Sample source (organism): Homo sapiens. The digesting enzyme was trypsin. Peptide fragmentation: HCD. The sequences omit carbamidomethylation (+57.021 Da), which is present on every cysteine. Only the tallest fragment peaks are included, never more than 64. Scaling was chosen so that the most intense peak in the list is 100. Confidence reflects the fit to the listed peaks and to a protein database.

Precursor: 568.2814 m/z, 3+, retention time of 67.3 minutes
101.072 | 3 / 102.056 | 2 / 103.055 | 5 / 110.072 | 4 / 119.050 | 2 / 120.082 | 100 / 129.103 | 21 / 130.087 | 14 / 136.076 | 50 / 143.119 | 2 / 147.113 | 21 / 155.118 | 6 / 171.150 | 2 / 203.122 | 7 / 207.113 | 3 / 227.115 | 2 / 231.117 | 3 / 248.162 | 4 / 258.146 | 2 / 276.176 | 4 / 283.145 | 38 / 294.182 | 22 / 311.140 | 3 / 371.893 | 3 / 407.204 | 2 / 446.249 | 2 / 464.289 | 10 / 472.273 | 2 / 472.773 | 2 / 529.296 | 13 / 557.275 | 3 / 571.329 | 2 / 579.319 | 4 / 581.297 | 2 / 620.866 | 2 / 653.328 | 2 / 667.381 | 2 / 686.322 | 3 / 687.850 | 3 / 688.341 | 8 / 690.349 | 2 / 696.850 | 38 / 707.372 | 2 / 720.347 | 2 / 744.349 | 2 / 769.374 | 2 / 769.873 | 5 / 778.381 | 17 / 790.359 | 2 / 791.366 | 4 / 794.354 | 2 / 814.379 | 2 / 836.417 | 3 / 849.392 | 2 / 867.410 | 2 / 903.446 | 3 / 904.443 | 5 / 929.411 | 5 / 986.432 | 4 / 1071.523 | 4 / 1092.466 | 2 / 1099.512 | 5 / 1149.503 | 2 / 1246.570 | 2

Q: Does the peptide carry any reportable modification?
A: No, none.

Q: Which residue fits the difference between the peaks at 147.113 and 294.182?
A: A residue mass of 147.068, that of phenylalanine (F), matches the observed gap of 147.069.

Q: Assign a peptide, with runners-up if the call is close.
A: FYSRQGQEQDGIFK [high, 99%]

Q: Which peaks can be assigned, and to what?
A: 147.113: y1, 294.182: y2, 464.289: y4, 579.319: y5, 707.372: y6, 836.417: y7, 653.328: y11++, 696.850: y12++, 778.381: y13++, 311.140: b2, 867.410: b7, 129.103: y1-H2O, 130.087: y1-NH3, 690.349: y6-NH3, 687.850: y12-H2O++, 688.341: y12-NH3++, 769.374: y13-H2O++, 769.873: y13-NH3++, 283.145: a2, 407.204: internal YSR, 101.072: imm(Q), 102.056: imm(E), 120.082: imm(F), 136.076: imm(Y)